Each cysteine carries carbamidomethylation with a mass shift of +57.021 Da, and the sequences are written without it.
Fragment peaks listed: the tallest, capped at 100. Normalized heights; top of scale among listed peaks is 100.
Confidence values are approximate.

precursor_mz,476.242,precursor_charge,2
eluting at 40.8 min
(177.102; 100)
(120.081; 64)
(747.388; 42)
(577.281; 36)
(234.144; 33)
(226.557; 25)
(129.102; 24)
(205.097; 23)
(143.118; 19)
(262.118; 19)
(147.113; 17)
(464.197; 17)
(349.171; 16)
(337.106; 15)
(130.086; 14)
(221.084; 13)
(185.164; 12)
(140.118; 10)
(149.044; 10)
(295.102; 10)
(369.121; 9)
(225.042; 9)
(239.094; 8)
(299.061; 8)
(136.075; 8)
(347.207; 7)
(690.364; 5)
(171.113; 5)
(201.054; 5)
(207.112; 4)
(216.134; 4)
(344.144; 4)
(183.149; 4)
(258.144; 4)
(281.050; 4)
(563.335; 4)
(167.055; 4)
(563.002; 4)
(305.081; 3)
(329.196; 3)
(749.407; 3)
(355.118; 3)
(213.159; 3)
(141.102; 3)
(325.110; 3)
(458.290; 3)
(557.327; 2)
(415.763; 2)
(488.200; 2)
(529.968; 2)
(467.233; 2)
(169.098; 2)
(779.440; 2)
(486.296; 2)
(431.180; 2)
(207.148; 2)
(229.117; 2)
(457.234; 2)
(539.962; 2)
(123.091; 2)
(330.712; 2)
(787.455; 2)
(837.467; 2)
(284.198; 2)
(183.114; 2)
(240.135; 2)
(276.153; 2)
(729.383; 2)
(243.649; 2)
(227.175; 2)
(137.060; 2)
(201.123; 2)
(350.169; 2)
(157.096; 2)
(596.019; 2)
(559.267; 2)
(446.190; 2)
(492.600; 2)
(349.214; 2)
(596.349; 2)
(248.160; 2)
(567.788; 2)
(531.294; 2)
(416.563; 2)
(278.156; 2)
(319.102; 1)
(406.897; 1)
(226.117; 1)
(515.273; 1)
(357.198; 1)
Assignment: GFGIIDDSK
Estimated probability: 99%
Alternatives: none in contention
Formula: C42H66N10O15
Matched intensity: 63%
Backbone bonds with an ion: 7 of 8
Marked peaks:
y1 147.11
y2 234.14
y3 349.17
y4 464.20
y5 577.28
y6 690.36
y7 747.39
b2 205.10
b3 262.12
y1-H2O 129.10
y1-NH3 130.09
y2-H2O 216.13
y4-H2O 446.19
y5-H2O 559.27
y7-H2O 729.38
a2 177.10
p-H2O++ 467.23
int(GI-CO) 143.12
int(GI) 171.11
int(ID-CO) 201.12
int(II) 227.18
int(ID) 229.12
int(GII) 284.20
int(IDD) 344.14
F immonium 120.08

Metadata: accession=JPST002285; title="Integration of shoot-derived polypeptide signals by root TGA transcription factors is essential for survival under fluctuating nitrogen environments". Sample source (organism): Arabidopsis thaliana. Digestion enzyme: trypsin. The instrument was Orbitrap Exploris 480, and the fragmentation method was HCD.